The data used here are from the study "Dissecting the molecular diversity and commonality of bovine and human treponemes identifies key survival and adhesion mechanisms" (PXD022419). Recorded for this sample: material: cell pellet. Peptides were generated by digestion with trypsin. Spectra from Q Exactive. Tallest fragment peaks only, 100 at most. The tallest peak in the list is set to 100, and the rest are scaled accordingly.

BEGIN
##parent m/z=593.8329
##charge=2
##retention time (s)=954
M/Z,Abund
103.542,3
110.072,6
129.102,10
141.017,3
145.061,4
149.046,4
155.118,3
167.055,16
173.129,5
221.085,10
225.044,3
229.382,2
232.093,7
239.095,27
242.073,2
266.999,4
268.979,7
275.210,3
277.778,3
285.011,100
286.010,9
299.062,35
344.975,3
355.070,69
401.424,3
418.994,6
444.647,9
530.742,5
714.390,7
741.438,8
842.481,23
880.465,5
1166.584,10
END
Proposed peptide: no confident match